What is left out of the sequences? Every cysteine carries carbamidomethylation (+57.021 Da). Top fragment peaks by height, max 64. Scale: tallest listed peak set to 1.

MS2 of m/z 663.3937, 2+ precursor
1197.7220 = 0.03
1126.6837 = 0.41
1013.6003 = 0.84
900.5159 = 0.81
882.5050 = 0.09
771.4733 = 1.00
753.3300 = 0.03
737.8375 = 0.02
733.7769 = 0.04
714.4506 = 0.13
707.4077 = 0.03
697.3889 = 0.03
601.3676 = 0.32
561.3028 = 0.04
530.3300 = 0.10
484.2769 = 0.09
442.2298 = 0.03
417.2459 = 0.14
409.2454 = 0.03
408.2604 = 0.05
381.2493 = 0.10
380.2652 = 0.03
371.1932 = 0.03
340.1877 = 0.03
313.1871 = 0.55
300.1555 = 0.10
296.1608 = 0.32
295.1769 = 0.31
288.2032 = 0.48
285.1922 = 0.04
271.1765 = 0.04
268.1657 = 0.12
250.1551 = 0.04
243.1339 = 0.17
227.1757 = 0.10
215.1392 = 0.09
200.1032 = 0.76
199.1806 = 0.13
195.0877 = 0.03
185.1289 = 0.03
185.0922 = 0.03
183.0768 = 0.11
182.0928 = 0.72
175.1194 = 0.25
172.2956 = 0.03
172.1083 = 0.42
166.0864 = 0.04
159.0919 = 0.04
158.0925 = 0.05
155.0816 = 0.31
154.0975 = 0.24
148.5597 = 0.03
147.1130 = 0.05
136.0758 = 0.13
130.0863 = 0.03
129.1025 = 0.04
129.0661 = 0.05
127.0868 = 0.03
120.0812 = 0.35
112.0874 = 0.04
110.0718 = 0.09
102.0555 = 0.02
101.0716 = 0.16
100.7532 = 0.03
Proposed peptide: QAILEGLAIELR
Confidence: almost certain, 99%
Chemical formula: C59H104N16O18; Theoretical neutral mass: 1324.7715 Da; Precursor error: +1.1 ppm; Explained intensity: 81%; Cleavages seen: 11 of 11; Precursor neutral mass: 1324.773 Da
Labelled peaks:
  175.1194 y1
  288.2032 y2
  417.2459 y3
  530.3300 y4
  601.3676 y5
  714.4506 y6
  771.4733 y7
  900.5159 y8
  1013.6003 y9
  1126.6837 y10
  1197.7220 y11
  200.1032 b2
  313.1871 b3
  158.0925 y1-NH3
  271.1765 y2-NH3
  882.5050 y8-H2O
  182.0928 b2-H2O
  183.0768 b2-NH3
  295.1769 b3-H2O
  296.1608 b3-NH3
  408.2604 b4-H2O
  409.2454 b4-NH3
  707.4077 b7-H2O
  101.0716 a1
  172.1083 a2
  285.1922 a3
  185.1289 internal AI
  199.1806 internal IL-CO
  215.1392 internal LE-CO
  227.1757 internal IL
  243.1339 internal LE
  300.1555 internal LEG
  371.1932 internal EGLA
  102.0555 immonium E
  112.0874 immonium R-NH3

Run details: The digestion used trypsin. Acquisition instrument: Q Exactive.